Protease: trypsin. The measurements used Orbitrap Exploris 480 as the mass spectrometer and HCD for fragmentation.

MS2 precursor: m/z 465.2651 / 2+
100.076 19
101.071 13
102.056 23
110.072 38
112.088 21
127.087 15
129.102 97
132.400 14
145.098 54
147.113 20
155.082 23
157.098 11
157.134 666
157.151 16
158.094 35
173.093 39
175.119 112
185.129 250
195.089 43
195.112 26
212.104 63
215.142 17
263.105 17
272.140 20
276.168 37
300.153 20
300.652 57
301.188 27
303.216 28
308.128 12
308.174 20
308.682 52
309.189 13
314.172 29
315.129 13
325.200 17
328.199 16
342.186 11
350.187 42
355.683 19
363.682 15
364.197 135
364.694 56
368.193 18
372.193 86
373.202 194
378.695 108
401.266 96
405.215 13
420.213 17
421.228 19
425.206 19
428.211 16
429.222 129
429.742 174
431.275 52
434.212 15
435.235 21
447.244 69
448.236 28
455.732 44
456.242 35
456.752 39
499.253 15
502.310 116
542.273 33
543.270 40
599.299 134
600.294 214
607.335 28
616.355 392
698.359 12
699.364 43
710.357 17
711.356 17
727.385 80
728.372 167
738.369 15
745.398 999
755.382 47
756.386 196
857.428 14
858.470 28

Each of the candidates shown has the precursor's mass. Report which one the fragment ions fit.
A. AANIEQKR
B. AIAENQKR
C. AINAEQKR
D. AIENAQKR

AIENAQKR, labeled D.

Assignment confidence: almost certain
Fragment ions: 101.07 immonium Q, 102.06 immonium E, 112.09 immonium R-NH3, 157.13 a2, 158.09 y1-NH3, 175.12 y1, 185.13 b2, 303.22 y2, 308.68 y5++, 314.17 b3, 315.13 internal ENA, 328.20 internal AQK, 364.20 y6-H2O++, 364.69 y6-NH3++, 373.20 y6++, 421.23 y7-NH3++, 428.21 b4, 429.74 y7++, 431.28 y3, 456.75 precursor-NH3++, 499.25 b5, 502.31 y4, 616.36 y5, 727.39 y6-H2O, 728.37 y6-NH3, 745.40 y6